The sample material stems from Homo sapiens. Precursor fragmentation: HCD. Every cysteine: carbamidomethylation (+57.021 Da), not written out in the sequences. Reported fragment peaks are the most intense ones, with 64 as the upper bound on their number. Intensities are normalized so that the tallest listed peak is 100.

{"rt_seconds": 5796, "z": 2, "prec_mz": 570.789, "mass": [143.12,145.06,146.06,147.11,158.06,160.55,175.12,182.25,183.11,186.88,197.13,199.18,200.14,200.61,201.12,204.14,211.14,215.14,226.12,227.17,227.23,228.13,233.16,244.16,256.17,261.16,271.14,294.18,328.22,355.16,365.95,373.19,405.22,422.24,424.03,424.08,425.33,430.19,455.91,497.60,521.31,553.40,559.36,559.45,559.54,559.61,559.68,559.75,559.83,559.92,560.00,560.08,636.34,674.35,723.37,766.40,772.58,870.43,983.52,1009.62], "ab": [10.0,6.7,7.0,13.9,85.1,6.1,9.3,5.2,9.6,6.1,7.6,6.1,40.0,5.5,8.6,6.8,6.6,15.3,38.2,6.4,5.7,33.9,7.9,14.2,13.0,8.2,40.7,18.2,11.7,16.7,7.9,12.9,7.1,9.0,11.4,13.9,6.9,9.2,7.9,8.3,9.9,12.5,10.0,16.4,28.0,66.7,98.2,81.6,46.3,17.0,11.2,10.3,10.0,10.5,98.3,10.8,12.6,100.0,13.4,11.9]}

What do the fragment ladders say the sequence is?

Charge 2+ and m/z 570.789 put the neutral mass of the precursor at 1139.563 Da.

Start at 19.018 (water plus a proton) and follow the y series from the C-terminus:
y1 147.11: +128.09 = K
y2 294.18: +147.07 = F
y3 422.24: +128.06 = Q
y4 521.31: +99.07 = V
y5 636.34: +115.03 = D
y6 723.37: +87.03 = S
y7 870.43: +147.06 = F
y8 983.52: +113.09 = L/I
From: last y ion; to: whole peptide (MH+); difference: 157.05 = N with the terminal +43.01

b series, read from the N-terminus, starting from a proton (1.007):
b1 158.06: +157.05 = N with the terminal +43.01
b2 271.14: +113.08 = L/I

The peptide matched here is (+43.01)-NLFSDVQFK; its mass is calculated as 1139.561 Da. Telling L from I takes more than these masses.

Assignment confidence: confident
Fragment annotation: 147.11 = y1, 158.06 = b1, 261.16 = y4(2+), 271.14 = b2, 294.18 = y2, 405.22 = y3-NH3, 422.24 = y3, 521.31 = y4, 636.34 = y5, 723.37 = y6, 870.43 = y7, 983.52 = y8